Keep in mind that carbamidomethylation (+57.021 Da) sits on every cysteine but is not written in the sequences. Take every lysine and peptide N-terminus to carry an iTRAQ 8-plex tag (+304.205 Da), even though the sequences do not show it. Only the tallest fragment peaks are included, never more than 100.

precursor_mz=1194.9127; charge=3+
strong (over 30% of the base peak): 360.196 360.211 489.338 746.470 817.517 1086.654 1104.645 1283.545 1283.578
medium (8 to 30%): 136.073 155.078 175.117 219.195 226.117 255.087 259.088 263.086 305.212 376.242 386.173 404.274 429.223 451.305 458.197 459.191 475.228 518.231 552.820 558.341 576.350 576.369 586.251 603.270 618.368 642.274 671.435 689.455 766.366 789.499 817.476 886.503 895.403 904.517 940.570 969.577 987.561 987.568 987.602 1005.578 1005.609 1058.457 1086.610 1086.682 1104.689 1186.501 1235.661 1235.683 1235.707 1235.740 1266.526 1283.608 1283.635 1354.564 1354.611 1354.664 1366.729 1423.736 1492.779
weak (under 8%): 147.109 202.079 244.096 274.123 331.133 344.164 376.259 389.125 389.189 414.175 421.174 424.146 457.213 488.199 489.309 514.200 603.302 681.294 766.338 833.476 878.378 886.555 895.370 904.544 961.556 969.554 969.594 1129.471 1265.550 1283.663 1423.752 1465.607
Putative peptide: ALSLGASTVMMGSFLAGSNEAPGAYEYQN(+0.98)GQR
Assignment confidence: 98%
PTMs: deamidation on N29
Elemental formula: C147[13C]7H240N41[15N]O52S2
Mass error: +2.5 ppm
Backbone bonds with an ion: 21 of 31
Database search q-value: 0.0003
Fragment ions:
  1283.578 y11
  360.196 y3
  1086.654 b9-H2O
  817.517 b6
  746.470 b5
  1104.645 b9
  489.338 b2
  1354.611 y12
  475.228 y4
  1058.457 y8
  1492.779 b13-H2O
  689.455 b4
  175.117 y1
  895.403 y7
  1235.707 b10
  1005.578 b8
  1186.501 y10
  226.117 int. APG
  305.212 intact tag
  987.568 b8-H2O
  576.369 b3
  136.073 Imm-Y
  263.086 int. MM
  1266.526 y11-NH3
  458.197 y4-NH3
  671.435 b4-H2O
  642.274 y11²⁺
  586.251 y5-NH3
  1366.729 b11
  904.544 b7
  1265.550 y11-H2O
  878.378 y7-NH3
  421.174 int. EYQ
  457.213 y4-H2O
  766.338 y6
  1129.471 y9
  1423.752 b12
  1465.607 y13-H2O

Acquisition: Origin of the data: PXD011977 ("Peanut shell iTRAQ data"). Derived from Arachis hypogaea. The sample: run type: fraction series; material: shell; extract: high-pH reversed-phase peptide fraction; itraq channels: mixed treatment conditions. The enzyme used for digestion was trypsin. The mass spectrometer used for acquisition was TripleTOF 5600.